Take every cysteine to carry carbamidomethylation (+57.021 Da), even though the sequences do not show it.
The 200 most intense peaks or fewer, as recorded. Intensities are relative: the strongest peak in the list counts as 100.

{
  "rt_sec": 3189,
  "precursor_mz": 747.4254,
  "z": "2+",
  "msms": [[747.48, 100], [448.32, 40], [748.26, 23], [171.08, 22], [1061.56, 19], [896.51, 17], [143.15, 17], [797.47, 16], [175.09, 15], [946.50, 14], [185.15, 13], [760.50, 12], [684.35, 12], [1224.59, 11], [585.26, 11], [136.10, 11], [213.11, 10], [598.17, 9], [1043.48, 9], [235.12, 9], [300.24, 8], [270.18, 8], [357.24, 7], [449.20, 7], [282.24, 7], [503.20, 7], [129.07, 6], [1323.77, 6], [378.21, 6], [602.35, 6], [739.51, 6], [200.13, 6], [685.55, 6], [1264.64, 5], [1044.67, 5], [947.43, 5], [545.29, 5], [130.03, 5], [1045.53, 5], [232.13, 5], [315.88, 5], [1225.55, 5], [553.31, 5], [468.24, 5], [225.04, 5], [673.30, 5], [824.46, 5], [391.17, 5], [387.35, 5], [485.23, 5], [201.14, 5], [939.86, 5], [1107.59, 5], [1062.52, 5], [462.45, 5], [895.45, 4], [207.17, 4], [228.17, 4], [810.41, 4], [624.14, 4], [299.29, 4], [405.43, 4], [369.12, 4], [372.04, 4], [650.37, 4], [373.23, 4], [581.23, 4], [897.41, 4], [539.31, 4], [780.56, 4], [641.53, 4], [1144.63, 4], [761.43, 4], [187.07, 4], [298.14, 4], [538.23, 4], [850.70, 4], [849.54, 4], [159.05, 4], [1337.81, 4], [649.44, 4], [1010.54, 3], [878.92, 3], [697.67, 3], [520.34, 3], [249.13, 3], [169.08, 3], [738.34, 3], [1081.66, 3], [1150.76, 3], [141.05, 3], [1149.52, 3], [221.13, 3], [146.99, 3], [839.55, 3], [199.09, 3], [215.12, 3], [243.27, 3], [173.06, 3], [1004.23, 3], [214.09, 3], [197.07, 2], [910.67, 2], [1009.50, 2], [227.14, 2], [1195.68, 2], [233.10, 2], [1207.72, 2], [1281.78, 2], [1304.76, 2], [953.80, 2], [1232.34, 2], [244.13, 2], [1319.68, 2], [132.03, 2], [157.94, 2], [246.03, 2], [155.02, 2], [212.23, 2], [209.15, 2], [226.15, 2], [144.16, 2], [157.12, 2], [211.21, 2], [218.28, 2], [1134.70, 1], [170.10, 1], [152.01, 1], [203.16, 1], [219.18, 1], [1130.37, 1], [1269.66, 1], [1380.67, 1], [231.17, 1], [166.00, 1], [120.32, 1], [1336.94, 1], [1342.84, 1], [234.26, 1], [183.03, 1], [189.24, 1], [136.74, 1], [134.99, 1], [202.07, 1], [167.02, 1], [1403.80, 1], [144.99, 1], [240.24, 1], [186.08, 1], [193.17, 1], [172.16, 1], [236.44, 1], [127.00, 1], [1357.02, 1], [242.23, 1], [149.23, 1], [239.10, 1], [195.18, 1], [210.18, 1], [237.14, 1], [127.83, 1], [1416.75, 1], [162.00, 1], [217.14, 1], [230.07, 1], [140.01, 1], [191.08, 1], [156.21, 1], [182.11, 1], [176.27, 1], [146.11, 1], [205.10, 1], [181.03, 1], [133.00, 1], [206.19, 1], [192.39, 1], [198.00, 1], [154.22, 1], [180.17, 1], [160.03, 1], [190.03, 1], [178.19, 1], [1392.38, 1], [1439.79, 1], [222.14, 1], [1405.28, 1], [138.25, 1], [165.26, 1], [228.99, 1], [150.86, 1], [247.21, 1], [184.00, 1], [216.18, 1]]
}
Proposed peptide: VISLADAPEIPGRR, probability 0.98
Elemental formula: C65H112N20O20
Error: +0.0 ppm
Backbone bonds with an ion: 9 of 13
Residues the ladder does not order: V1-I2, P8-E9, P11-R13
Annotation:
- y1-H2O, 157.12
- y1, 175.09
- a2, 185.15
- b2-H2O, 195.18
- b2, 213.11
- b3-H2O, 282.24
- b3, 300.24
- y8^2+, 448.32
- y4-NH3, 468.24
- y4, 485.23
- y5 or y11^2+, 598.17
- y12^2+, 641.53
- y7, 824.46
- y8, 895.45
- b9, 896.51
- b9 isotope, 897.41
- b10, 1009.50
- y9, 1010.54
- y10, 1081.66
- y12-NH3, 1264.64
- y12, 1281.78
- b13, 1319.68

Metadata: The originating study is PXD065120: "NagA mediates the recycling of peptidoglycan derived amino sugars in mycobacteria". The sample was sourced from Mycolicibacterium smegmatis. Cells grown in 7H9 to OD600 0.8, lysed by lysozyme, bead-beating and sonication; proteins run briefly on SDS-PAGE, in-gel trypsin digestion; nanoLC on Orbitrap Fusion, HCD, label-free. Sample details: material: whole cells; medium: Middlebrook 7H9; time: mid-exponential phase (OD600 0.8); genotype: nagA deletion mutant. Proteins were proteolysed with trypsin. Instrument = Orbitrap Fusion. MS2 resolution: low (0.5 m/z tolerance).